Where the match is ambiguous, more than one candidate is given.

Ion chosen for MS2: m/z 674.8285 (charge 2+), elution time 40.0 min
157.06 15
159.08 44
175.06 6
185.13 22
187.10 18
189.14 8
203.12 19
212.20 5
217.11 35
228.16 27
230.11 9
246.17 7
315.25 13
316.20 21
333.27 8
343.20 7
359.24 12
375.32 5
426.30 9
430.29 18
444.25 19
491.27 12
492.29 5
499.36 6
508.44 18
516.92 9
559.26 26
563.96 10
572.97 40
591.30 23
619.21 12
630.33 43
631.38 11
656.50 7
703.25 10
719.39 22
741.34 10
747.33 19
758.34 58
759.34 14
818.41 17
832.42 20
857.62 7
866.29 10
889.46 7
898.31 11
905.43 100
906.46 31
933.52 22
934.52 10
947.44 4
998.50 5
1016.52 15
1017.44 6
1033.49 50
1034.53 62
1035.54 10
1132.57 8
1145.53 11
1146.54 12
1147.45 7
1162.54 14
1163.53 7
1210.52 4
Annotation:
- 203.12: y2 +PS
- 359.24: y3 +R
- 430.29: y4 +A
- 559.26: y5 +E
- 630.33: y6 +A
- 758.34: y7 +Q
- 905.43: y8 +F
- 1033.49: y9 +Q
- 1132.57: y10 +V
- 217.11: b2 +TD
- 316.20: b3 +V
- 444.25: b4 +Q
- 591.30: b5 +F
- 719.39: b6 +Q
- 1146.54: b10
- 185.13: y2-18
- 741.34: y7-17
- 1016.52: y9-17
- 508.44: y9-18(2+)
- 426.30: b4-18
- 189.14: a2
- 631.38: y6+i
- 759.34: y7+i
- 906.46: y8+i
- 1017.44: y9-17+i
- 1147.45: b10+i
Peptide matches:
#1 TDVQFQAEARPS | 0.99
Calculated monoisotopic mass: 1347.6419 Da
Matched intensity: 54%
Cleavages seen: 9 of 11
Precursor neutral mass: 1347.642 Da
Peptide ends: one end was not made by the enzyme

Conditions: The origin of the sample is Danio rerio. Sample details: material: extracellular vesicles. Enzymatic digestion was performed using trypsin. Instrument: LTQ Orbitrap, HCD. Fragment tolerance: 0.5 m/z.